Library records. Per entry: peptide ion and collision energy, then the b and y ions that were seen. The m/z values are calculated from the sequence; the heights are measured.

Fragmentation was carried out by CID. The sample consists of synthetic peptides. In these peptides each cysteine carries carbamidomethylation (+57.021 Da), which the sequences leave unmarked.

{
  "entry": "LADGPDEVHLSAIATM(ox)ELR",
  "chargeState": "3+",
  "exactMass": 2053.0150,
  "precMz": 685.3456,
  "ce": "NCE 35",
  "masses": [282.644, 288.203, 300.155, 333.168, 357.177, 368.687, 417.246, 425.229, 454.230, 467.717, 504.263, 524.259, 560.805, 564.281, 567.775, 569.257, 603.293, 629.335, 659.836, 665.329, 678.869, 695.354, 698.299, 736.366, 743.390, 745.878, 797.368, 800.904, 819.396, 849.430, 849.450, 877.941, 883.917, 920.487, 934.427, 935.454, 940.459, 1007.519, 1047.510, 1120.603, 1134.543, 1205.580, 1257.662, 1318.664, 1356.730, 1389.701],
  "heights": [0.4, 1.5, 2.7, 0.9, 1.8, 0.7, 0.9, 1.0, 0.5, 0.6, 0.5, 1.9, 5.9, 2.1, 3.8, 2.3, 6.4, 4.0, 9.7, 7.5, 1.8, 0.9, 0.6, 16.3, 4.6, 0.3, 0.9, 0.4, 0.7, 31.1, 31.1, 29.6, 3.4, 4.4, 2.8, 100.0, 1.6, 3.0, 0.2, 1.4, 0.9, 1.2, 0.5, 0.2, 0.1, 0.1],
  "assignment": ["y4++", "y2+", "b3+", "y5++", "b4+", "y6++", "y3+", "y7++", "b5+", "b9++", "y9++", "b10++", "y10++", "y4+", "b11++", "b6+", "b12++", "y11++", "b13++", "y5+", "y12++", "b14++", "b7+", "y6+", "y13++", "b15++", "b8+", "y14++", "b16++", "y15++", "y7+", "y16++", "b17++", "y8+", "b9+", "y17++", "b18++", "y9+", "b10+", "y10+", "b11+", "b12+", "y11+", "b13+", "y12+", "b14+"]
}

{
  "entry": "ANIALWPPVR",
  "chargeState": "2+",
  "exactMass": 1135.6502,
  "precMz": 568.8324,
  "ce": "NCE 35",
  "masses": [175.119, 186.087, 274.187, 299.171, 370.208, 371.240, 384.232, 468.293, 476.292, 483.293, 533.314, 654.372, 669.372, 766.425, 767.456, 838.493, 863.477, 951.577, 962.546, 1065.620],
  "heights": [1.4, 3.2, 0.3, 7.4, 8.9, 3.9, 0.7, 100.0, 5.2, 33.0, 1.8, 55.5, 60.8, 2.0, 18.9, 15.9, 0.1, 3.0, 4.1, 0.1],
  "assignment": ["y1+", "b2+", "y2+", "b3+", "b4+", "y3+", "y6++", "y4+", "y8++", "b5+", "y9++", "y5+", "b6+", "b7+", "y6+", "y7+", "b8+", "y8+", "b9+", "y9+"]
}

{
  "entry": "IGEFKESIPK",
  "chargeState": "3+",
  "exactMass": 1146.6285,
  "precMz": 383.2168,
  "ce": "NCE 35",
  "masses": [147.113, 171.113, 179.128, 222.644, 244.166, 287.166, 288.163, 300.155, 351.213, 352.684, 357.250, 396.200, 424.747, 444.282, 447.224, 452.742, 489.269, 501.269, 517.779, 573.324, 575.319, 701.419, 704.361, 791.393, 848.488, 904.477],
  "heights": [0.3, 2.3, 0.1, 0.1, 3.6, 0.2, 0.6, 1.1, 0.5, 0.6, 0.2, 0.1, 9.5, 1.7, 0.7, 0.4, 9.9, 0.1, 100.0, 1.8, 0.6, 0.3, 0.1, 1.5, 0.1, 0.5],
  "assignment": ["y1+", "b2+", "y3++", "y4++", "y2+", "y5++", "b5++", "b3+", "y6++", "b6++", "y3+", "b7++", "y7++", "y4+", "b4+", "b8++", "y8++", "b9++", "y9++", "y5+", "b5+", "y6+", "b6+", "b7+", "y7+", "b8+"]
}